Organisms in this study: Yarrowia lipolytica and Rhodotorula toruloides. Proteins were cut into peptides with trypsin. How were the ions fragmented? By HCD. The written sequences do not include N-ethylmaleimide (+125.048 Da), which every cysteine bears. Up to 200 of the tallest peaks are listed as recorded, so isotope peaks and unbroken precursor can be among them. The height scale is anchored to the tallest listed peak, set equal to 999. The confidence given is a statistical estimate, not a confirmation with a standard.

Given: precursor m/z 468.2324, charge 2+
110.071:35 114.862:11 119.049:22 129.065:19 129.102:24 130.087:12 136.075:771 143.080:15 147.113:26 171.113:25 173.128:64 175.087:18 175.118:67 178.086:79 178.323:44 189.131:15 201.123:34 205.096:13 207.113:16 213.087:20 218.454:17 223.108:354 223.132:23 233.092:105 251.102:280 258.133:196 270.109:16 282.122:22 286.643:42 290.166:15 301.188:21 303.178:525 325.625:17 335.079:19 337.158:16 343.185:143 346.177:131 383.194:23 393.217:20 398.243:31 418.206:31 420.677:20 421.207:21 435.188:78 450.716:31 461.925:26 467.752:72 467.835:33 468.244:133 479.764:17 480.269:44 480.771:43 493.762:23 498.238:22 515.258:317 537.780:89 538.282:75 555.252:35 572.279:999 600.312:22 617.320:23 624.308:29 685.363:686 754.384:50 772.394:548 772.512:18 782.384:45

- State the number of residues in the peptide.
  Peptide length = 8 residues.

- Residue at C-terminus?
  Arginine, i.e. R.

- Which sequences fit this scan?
  YSLGPDQR, probability 99%

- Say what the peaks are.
  136.075  immonium Y
171.113  internal-LG
173.128  internal-SL-CO
175.118  y1
201.123  internal-SL
213.087  internal-PD
223.108  a2
233.092  b2-H2O
251.102  b2
258.133  y4^2+
270.109  internal-GPD
286.643  y5^2+
303.178  y2
343.185  y6^2+
346.177  b3-H2O
383.194  internal-LGPD
418.206  y3
421.207  b4
515.258  y4
555.252  y5-NH3
572.279  y5
685.363  y6
754.384  y7-H2O
772.394  y7

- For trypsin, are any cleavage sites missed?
  It has none.

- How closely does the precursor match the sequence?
  The expected m/z is 468.2327, making the error -0.6 ppm.

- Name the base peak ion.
  The signal at m/z 572.279 corresponds to y5, namely the last 5 residues (GPDQR), charge 1+.

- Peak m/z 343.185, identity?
  You are looking at y6^2+ at m/z 343.185, which corresponds to the last 6 residues (LGPDQR), charge 2+.